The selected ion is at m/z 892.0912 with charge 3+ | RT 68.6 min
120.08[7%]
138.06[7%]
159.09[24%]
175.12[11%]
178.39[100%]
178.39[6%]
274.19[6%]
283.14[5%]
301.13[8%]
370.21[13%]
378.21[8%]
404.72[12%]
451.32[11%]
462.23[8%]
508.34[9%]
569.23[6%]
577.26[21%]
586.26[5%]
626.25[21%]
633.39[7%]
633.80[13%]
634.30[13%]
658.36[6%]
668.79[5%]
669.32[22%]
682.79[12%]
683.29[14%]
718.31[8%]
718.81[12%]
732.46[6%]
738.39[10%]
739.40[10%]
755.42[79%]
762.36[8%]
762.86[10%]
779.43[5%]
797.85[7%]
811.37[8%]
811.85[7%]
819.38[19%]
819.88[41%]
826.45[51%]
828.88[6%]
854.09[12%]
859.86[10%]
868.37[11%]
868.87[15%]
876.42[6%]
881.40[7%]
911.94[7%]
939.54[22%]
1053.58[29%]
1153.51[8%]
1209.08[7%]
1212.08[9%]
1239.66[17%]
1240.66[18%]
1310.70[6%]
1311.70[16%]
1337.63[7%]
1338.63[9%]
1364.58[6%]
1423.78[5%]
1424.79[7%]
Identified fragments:
y1: 175.12
y6: 658.36
y7: 755.42
y7^2: 378.21
y8: 826.45
y9: 939.54
y10: 1053.58
y11: 1239.66
y12: 1310.70
y13: 1423.78
b3: 739.40
b3^2: 370.21
b7^2: 626.25
b8^2: 682.79
b9^2: 718.31
b11^2: 868.37
y7-NH3: 738.39
y16-NH3^2: 876.42
b4-H3PO4^2: 404.72
b5-H3PO4^2: 462.23
b7-H3PO4: 1153.51
b7-H3PO4^2: 577.26
b8-H3PO4^2: 633.80
b9-H3PO4: 1337.63
b9-H3PO4^2: 669.32
b10-H3PO4^2: 762.36
b11-H3PO4^2: 819.38
internal-PQG: 283.14
internal-WN: 301.13
immonium W: 159.09
b8-H3PO4^2 isotope: 634.30
b8^2 isotope: 683.29
b9^2 isotope: 718.81
b10-H3PO4^2 isotope: 762.86
b11^2 isotope: 868.87
y11 isotope: 1240.66
b9-H3PO4 isotope: 1338.63
y13 isotope: 1424.79
Putative peptide: [+304.2071]-RYDS[+79.9663]DDDLAWNIAPQGLQGR - confident, 99%
Mods: a TMTpro tag on the N-terminus and phosphorylation on S4
Molecular formula: C106[13C]7H174N31[15N]2O40P
Error: +0.3 ppm
Backbone bonds with an ion: 10 of 19
Protein match: Integral membrane protein GPR137B (Q8C7F6)
Location: 330-349

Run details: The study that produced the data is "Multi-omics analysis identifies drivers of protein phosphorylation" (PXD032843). The biological material was derived from Mus musculus. Sample conditions: strain: Collaborative Cross strains (mixed in multiplex); material: kidney; treatment: fasted 6 hours; extract: Fe-NTA phosphopeptide enrichment; multiplexed samples: male and female mice of 58 Collaborative Cross strains plus pooled reference. Digestion: trypsin. The technique used to fragment the peptides was HCD.